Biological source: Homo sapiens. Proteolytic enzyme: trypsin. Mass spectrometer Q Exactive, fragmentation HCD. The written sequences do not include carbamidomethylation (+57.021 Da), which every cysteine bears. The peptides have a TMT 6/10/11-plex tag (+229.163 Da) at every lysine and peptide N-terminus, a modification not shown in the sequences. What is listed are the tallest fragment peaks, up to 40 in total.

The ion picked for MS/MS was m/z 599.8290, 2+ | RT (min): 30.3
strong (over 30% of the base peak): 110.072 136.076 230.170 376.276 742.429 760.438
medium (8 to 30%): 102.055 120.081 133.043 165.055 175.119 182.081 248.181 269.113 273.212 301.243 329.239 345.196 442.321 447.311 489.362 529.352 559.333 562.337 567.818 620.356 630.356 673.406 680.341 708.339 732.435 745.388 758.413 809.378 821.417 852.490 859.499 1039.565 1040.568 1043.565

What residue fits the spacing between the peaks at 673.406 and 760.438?
It works out to 87.032, which fits serine (S) (residue mass 87.032).

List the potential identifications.
VISSGSVASY
Assignment confidence: 99%

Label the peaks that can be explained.
* 136.076 = imm. Y
* 182.081 = y_1
* 230.170 = tag ion
* 269.113 = y_2
* 301.243 = a_1
* 329.239 = b_1
* 442.321 = b_2
* 529.352 = b_3
* 673.406 = b_5
* 742.429 = b_6-H2O
* 760.438 = b_6
* 859.499 = b_7

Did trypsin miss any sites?
None.

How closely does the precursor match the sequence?
Calculation gives m/z 599.8295, hence an error of -0.8 ppm.

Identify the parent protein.
Basement membrane-specific heparan sulfate proteoglycan core protein (HSPG2, P98160), residues 168 to 177.

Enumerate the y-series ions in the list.
y1 and y2.